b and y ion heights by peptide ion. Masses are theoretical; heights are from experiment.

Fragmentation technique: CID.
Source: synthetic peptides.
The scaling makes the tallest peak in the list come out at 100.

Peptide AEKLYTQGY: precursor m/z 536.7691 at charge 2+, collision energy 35
182.081 14 y1
201.087 14 b2
239.103 30 y2
303.168 1 b5²⁺
329.182 12 b3
367.161 12 y3
417.721 2 b7²⁺
442.266 35 b4
446.232 6 b8²⁺
468.209 78 y4
501.251 2 y8²⁺
605.329 100 b5
631.272 39 y5
706.377 20 b6
744.356 32 y6
834.436 46 b7
872.451 43 y7
891.457 21 b8
1001.494 1 y8

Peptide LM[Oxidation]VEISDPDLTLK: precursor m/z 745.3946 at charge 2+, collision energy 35
260.197 3 y2
261.127 23 b2
360.195 12 b3
361.245 7 y3
401.221 1 y7²⁺
474.329 5 y4
489.238 27 b4
501.279 19 y9²⁺
565.801 3 y10²⁺
589.356 1 y5
602.322 30 b5
615.335 11 y11²⁺
686.408 54 y6
688.853 14 y12²⁺
689.354 18 b6
801.435 29 y7
804.381 20 b7
888.467 100 y8
901.434 1 b8
1001.551 57 y9
1016.461 3 b9
1129.545 7 b10
1130.594 43 y10
1229.662 75 y11
1230.592 41 b11
1343.676 5 b12
1376.698 1 y12

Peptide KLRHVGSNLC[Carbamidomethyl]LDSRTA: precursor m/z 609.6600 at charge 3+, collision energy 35
191.103 1 y2
242.186 1 b2
268.177 2 b4²⁺
275.135 1 y5²⁺
317.711 7 b5²⁺
331.677 1 y6²⁺
346.222 2 b6²⁺
347.204 4 y3
389.738 5 b7²⁺
398.287 5 b3
411.692 6 y7²⁺
434.236 79 y4
446.759 28 b8²⁺
468.234 9 y8²⁺
503.301 49 b9²⁺
525.256 13 y9²⁺
535.346 12 b4
549.263 49 y5
568.772 7 y10²⁺
583.317 33 b10²⁺
597.283 3 y11²⁺
634.415 8 b5
639.859 34 b11²⁺
646.817 4 y12²⁺
662.347 51 y6
691.436 5 b6
697.372 100 b12²⁺
715.346 7 y13²⁺
740.888 6 b13²⁺
778.468 4 b7
793.397 10 y14²⁺
818.939 5 b14²⁺
822.377 87 y7
849.939 32 y15²⁺
869.462 6 b15²⁺
892.511 7 b8
935.461 13 y8
1005.595 7 b9
1049.504 6 y9
1136.536 2 y10
1165.626 1 b10
1193.558 5 y11
1278.710 1 b11
1292.626 1 y12
1393.737 1 b12
1429.685 1 y13
1480.769 1 b13

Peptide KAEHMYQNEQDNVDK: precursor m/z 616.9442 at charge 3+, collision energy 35
181.108 1 y3²⁺
200.139 3 b2
233.624 2 b4²⁺
262.140 28 y2
299.144 2 b5²⁺
329.182 11 b3
359.672 6 y6²⁺
361.208 11 y3
380.676 23 b6²⁺
424.193 3 y7²⁺
444.705 78 b7²⁺
466.241 37 b4
475.251 53 y4
481.215 14 y8²⁺
501.727 50 b8²⁺
545.244 30 y9²⁺
566.248 88 b9²⁺
590.278 65 y5
597.281 56 b5
626.776 5 y10²⁺
630.277 21 b10²⁺
687.791 30 b11²⁺
692.296 20 y11²⁺
718.337 100 y6
744.812 16 b12²⁺
760.345 49 b6
760.825 49 y12²⁺
794.346 46 b13²⁺
825.347 18 y13²⁺
847.379 45 y7
851.860 63 b14²⁺
860.865 61 y14²⁺
888.403 19 b7
961.422 78 y8
1002.446 5 b8
1089.481 10 y9
1131.489 7 b9
1252.544 6 y10
1259.547 1 b10
1383.584 1 y11

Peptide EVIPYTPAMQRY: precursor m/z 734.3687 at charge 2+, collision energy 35
229.118 5 b2
338.182 2 y2
342.202 10 b3
383.189 1 y6²⁺
433.713 2 y7²⁺
439.255 1 b4
466.241 3 y3
563.771 100 y9²⁺
597.281 2 y4
602.318 2 b5
620.313 20 y10²⁺
643.832 17 b11²⁺
668.318 2 y5
669.847 2 y11²⁺
703.366 11 b6
765.371 25 y6
800.419 1 b7
866.419 10 y7
871.456 1 b8
1002.496 1 b9
1029.482 2 y8
1126.535 58 y9
1130.555 3 b10
1239.619 2 y10
1286.656 2 b11

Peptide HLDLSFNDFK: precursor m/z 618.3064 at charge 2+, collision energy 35
251.150 29 b2
294.181 30 y2
357.184 1 b6²⁺
366.177 9 b3
409.208 2 y3
414.206 1 b7²⁺
471.719 1 b8²⁺
479.261 9 b4
493.235 1 y8²⁺
523.251 4 y4
545.254 1 b9²⁺
549.777 1 y9²⁺
566.293 6 b5
670.320 6 y5
713.362 4 b6
757.352 17 y6
827.405 3 b7
870.436 22 y7
942.432 70 b8
985.463 100 y8
1089.500 11 b9
1098.547 26 y9

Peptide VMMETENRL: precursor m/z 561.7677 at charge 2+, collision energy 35
231.116 30 b2
266.148 1 y4²⁺
288.203 3 y2
362.157 7 b3
381.193 2 y6²⁺
402.246 14 y3
446.713 36 y7²⁺
491.199 14 b4
496.220 50 b8²⁺
512.234 14 y8²⁺
531.289 20 y4
592.247 4 b5
632.336 40 y5
721.290 5 b6
761.379 39 y6
835.332 1 b7
892.419 100 y7
991.434 2 b8
1023.460 4 y8

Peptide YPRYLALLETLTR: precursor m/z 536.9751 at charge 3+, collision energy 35
175.119 4 y1
195.129 1 y3²⁺
245.653 1 y4²⁺
261.123 1 b2
276.167 27 y2
310.174 4 y5²⁺
347.190 1 b5²⁺
366.716 15 y6²⁺
382.708 9 b6²⁺
389.251 31 y3
417.224 2 b3
423.258 12 y7²⁺
439.250 69 b7²⁺
458.777 2 y8²⁺
490.298 67 y4
495.792 90 b8²⁺
515.319 1 y9²⁺
560.313 41 b9²⁺
580.288 1 b4
596.850 4 y10²⁺
610.837 44 b10²⁺
619.341 100 y5
667.379 27 b11²⁺
674.901 1 y11²⁺
693.372 5 b5
717.903 13 b12²⁺
723.427 2 y12²⁺
732.425 30 y6
764.409 19 b6
845.509 4 y7
877.493 41 b7
916.546 1 y8
990.577 8 b8
1119.620 1 b9
1192.694 1 y10
1220.667 1 b10
1333.751 1 b11

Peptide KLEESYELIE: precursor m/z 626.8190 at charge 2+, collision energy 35
242.186 1 b2
261.145 12 y2
294.155 1 b5²⁺
371.229 3 b3
374.229 4 y3
440.208 1 b7²⁺
496.750 32 b8²⁺
500.271 4 b4
503.271 4 y4
553.292 100 b9²⁺
587.304 2 b5
666.334 2 y5
750.367 8 b6
753.367 2 y6
879.409 12 b7
882.409 2 y7
992.494 72 b8
1011.452 1 y8
1105.578 55 b9
1124.536 1 y9

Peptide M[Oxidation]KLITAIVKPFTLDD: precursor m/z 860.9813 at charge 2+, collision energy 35
249.072 1 y2
276.138 10 b2
362.156 1 y3
389.222 29 b3
394.241 1 b7²⁺
418.213 1 y7²⁺
463.203 3 y4
502.306 37 b4
507.823 1 b9²⁺
524.290 1 y9²⁺
556.349 3 b10²⁺
559.808 1 y10²⁺
603.353 15 b5
610.272 11 y5
610.332 11 y11²⁺
629.883 2 b11²⁺
674.391 34 b6
680.407 8 b12²⁺
707.325 86 y6
723.416 14 y13²⁺
736.949 20 b13²⁺
787.464 56 y14²⁺
787.475 56 b7
794.463 55 b14²⁺
835.420 73 y7
886.543 78 b8
934.488 67 y8
1014.638 46 b9
1047.572 57 y9
1111.691 1 b10
1118.609 50 y10
1219.657 100 y11
1258.759 8 b11
1332.741 58 y12
1359.807 4 b12
1445.825 28 y13
1472.891 1 b13
1573.920 1 y14
1587.918 1 b14

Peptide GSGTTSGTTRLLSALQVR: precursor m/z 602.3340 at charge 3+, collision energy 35
175.119 2 y1
202.082 1 b3
258.169 8 y4²⁺
274.187 9 y2
293.687 2 y5²⁺
303.130 11 b4
337.203 2 y6²⁺
402.246 25 y3
404.178 9 b5
450.287 3 y8²⁺
453.717 10 b10²⁺
491.210 7 b6
510.259 28 b11²⁺
515.330 35 y4
528.338 6 y9²⁺
548.231 42 b7
566.801 60 b12²⁺
578.862 14 y10²⁺
586.367 36 y5
610.318 5 b13²⁺
629.385 12 y11²⁺
645.836 33 b14²⁺
649.279 6 b8
657.896 64 y12²⁺
673.399 100 y6
701.412 67 y13²⁺
702.378 29 b15²⁺
750.326 4 b9
751.936 74 y14²⁺
766.407 14 b16²⁺
786.483 20 y7
802.460 29 y15²⁺
815.942 11 b17²⁺
830.971 20 y16²⁺
874.487 3 y17²⁺
899.567 5 y8
906.428 3 b10
1019.512 3 b11
1055.668 1 y9
1132.596 1 b12
1219.628 1 b13

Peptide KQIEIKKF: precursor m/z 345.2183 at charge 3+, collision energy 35
129.084 6 b2²⁺
166.086 4 y1
185.626 1 b3²⁺
211.642 1 y3²⁺
250.147 1 b4²⁺
257.161 1 b2
268.184 100 y4²⁺
294.181 2 y2
306.689 1 b5²⁺
332.705 1 y5²⁺
370.245 2 b3
389.247 6 y6²⁺
422.276 6 y3
453.276 12 y7²⁺
499.287 7 b4
535.360 2 y4
612.372 1 b5
664.403 1 y5
740.466 1 b6
777.487 1 y6

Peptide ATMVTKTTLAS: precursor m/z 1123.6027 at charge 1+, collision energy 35
403.201 3 b4
492.266 1 y5
504.249 5 b5
620.361 3 y6
632.344 7 b6
721.409 5 y7
733.391 18 b7
820.477 2 y8
834.439 15 b8
947.523 80 b9
951.518 2 y9
1018.560 100 b10
1052.566 1 y10

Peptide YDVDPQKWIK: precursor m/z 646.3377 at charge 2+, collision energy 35
260.197 4 y2
279.098 24 b2
378.166 7 b3
400.245 40 y6²⁺
446.276 9 y3
457.758 7 y7²⁺
493.193 33 b4
507.293 84 y8²⁺
516.743 5 b8²⁺
564.806 7 y9²⁺
573.285 2 b9²⁺
574.371 5 y4
590.246 1 b5
702.430 3 y5
718.304 3 b6
799.482 100 y6
846.399 6 b7
914.509 21 y7
1013.578 10 y8
1032.479 14 b8
1128.605 2 y9
1145.563 25 b9